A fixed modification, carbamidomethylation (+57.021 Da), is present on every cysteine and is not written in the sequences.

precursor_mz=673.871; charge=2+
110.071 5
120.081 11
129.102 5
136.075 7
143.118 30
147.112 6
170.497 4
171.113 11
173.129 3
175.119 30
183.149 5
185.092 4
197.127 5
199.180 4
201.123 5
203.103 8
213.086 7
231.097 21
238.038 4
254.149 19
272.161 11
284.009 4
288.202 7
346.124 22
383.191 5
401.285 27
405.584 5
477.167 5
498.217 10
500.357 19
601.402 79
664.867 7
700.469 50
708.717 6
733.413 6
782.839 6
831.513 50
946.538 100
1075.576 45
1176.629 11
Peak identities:
* 175.119 = y1 +R
* 288.202 = y2 +I
* 401.285 = y3 +L
* 500.357 = y4 +V
* 601.402 = y5 +T
* 700.469 = y6 +V
* 831.513 = y7 +M
* 946.538 = y8 +D
* 1075.576 = y9 +E
* 1176.629 = y10 +T
* 171.113 = b2 +GL
* 272.161 = b3 +T
* 254.149 = b3-H2O
* 383.191 = b4-H2O
* 498.217 = b5-H2O
* 143.118 = a2
* 664.867 = precursor-H2O 2+
* 173.129 = VT-CO internal
* 201.123 = VT internal
* 203.103 = TE-CO internal
* 213.086 = TE-H2O internal
* 231.097 = TE internal
* 346.124 = TED internal
* 477.167 = TEDM internal
Suggested sequence: GLTEDMVTVLIR, probability 0.99
Mods: none | Formula: C58H103N15O19S | Intensity explained: 87% | Backbone bonds with an ion: 10 of 11 | From protein: E3 ubiquitin-protein ligase HUWE1 (HUWE1, Q7Z6Z7) | Residues: 1749-1760 | Taxon: Homo sapiens | Residues whose order the peaks leave open: G1-L2

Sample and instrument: Biological source: Homo sapiens. Fragmentation = HCD.